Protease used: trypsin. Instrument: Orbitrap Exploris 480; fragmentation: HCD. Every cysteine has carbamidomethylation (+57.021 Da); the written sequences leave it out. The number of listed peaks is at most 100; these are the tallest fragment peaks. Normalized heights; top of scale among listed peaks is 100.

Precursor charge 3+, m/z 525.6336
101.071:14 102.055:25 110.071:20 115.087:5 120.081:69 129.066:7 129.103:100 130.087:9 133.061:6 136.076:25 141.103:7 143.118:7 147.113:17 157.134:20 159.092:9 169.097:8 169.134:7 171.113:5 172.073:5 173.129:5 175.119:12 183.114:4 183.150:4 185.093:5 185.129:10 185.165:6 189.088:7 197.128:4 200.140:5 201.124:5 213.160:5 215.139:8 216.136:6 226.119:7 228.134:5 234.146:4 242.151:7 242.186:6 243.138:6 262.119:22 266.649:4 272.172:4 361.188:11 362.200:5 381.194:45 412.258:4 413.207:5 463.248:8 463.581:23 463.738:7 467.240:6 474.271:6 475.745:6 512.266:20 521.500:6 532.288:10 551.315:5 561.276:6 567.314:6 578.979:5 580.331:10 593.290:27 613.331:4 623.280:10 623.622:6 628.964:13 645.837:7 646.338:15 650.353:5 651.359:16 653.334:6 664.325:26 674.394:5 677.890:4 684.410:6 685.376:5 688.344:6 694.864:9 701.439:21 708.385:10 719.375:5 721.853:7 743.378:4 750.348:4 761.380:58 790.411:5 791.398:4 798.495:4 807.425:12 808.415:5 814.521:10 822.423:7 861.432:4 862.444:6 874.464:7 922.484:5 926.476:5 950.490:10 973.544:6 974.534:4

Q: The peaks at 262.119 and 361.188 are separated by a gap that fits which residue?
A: gap=99.069; residue=valine (V); residue mass=99.068

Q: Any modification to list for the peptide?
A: No, none to report.

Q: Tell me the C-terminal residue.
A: K = lysine.

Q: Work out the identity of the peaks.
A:
* 147.113 = y1+
* 362.200 = y4+
* 593.290 = y7+
* 664.325 = y8+
* 761.380 = y9+
* 381.194 = y9++
* 874.464 = y10+
* 551.315 = y12++
* 262.119 = b2+
* 361.188 = b3+
* 474.271 = b4+
* 701.439 = b6+
* 814.521 = b7+
* 129.103 = y1-H2O+
* 130.087 = y1-NH3+
* 200.140 = y2-H2O+
* 201.124 = y2-NH3+
* 684.410 = b6-NH3+
* 226.119 = internal-PAG
* 120.081 = F immonium

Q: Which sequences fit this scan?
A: FNVLKVIPAGSSSGAK
Confidence: high
Lower-ranked matches: -